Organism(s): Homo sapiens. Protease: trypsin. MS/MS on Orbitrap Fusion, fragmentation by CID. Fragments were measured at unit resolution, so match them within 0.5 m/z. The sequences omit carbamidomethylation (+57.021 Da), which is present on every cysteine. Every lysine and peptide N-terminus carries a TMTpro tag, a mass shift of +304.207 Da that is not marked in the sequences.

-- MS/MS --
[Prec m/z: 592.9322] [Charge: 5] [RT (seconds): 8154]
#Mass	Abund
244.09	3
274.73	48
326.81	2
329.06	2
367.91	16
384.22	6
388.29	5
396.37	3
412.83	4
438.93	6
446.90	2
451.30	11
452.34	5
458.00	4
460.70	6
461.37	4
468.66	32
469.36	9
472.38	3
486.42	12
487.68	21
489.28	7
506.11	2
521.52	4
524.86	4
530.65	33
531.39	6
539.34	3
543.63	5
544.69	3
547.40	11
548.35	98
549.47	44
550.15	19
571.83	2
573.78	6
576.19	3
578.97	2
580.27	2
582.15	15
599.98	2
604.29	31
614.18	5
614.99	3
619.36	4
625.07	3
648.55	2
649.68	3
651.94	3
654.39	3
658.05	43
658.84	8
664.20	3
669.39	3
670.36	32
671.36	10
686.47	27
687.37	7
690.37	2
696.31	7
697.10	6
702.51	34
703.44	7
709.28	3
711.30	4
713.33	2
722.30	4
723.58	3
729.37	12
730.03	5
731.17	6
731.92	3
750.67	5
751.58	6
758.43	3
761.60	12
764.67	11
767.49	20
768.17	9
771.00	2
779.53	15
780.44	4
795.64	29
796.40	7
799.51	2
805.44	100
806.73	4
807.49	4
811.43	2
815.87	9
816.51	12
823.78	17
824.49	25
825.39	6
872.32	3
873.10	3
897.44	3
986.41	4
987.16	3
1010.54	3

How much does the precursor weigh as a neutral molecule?
Neutral mass = 5 × (m/z − 1.00728) = 2959.625 Da.

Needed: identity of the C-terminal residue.
Lysine, written K.

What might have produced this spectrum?
FSMPGFKGEGPEVDVNLPK
Posterior probability: 99%
Lower-ranked matches: none

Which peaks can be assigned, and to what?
{"274.73": "y2 2+", "451.30": "y1", "486.42": "b6 2+ or y6-H2O 2+", "539.34": "b2", "548.35": "y2", "549.47": "y2 isotope", "658.05": "y9 2+", "670.36": "b3", "671.36": "b3 isotope", "686.47": "y10 2+", "702.51": "b7 2+", "764.67": "y16 3+", "767.49": "b4", "779.53": "y12 2+", "795.64": "b9 2+", "823.78": "b10 2+", "824.49": "b5", "825.39": "b5 isotope"}

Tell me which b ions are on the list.
b2, b3, b4, b5, b7, b9 and b10.

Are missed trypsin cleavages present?
1, C-terminal to K7.

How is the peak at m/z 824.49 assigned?
Identity of m/z 824.49: b5 - the first 5 residues (FSMPG), charge 1+.

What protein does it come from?
Neuroblast differentiation-associated protein AHNAK (AHNAK, Q09666), residues 2251 to 2269.